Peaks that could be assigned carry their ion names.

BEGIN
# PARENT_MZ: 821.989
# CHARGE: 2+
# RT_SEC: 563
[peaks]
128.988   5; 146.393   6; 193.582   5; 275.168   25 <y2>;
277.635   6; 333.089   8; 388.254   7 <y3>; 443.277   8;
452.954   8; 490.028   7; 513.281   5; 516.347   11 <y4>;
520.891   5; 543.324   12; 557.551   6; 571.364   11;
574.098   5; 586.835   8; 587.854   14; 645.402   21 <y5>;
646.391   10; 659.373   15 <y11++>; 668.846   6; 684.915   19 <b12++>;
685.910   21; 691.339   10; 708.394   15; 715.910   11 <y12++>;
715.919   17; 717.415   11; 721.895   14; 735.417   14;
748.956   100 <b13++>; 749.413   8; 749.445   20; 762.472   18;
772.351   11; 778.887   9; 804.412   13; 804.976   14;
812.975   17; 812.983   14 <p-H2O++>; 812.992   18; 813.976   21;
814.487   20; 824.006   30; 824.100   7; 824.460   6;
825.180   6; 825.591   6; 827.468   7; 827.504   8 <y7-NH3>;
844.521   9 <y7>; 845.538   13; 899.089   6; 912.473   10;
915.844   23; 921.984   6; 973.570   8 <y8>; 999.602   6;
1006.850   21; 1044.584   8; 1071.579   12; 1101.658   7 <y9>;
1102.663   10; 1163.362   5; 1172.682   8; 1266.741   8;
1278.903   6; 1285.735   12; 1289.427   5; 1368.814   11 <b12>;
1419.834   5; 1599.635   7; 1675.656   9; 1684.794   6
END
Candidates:
- LVITDKEKAEKLKQ (near certain, 99%)
Calculated mass: 1641.9665 Da
Intensity explained: 29%
Cleavages seen: 10 of 13
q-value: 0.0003
Protein match: Large ribosomal subunit protein eL38 (Rpl38, Q9JJI8)
Protein's organism: Mus musculus

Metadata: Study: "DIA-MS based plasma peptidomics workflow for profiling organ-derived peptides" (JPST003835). Origin (species): Mus musculus. No protease step here; the peptides were measured undigested. The mass spectrometer used for acquisition was timsTOF HT.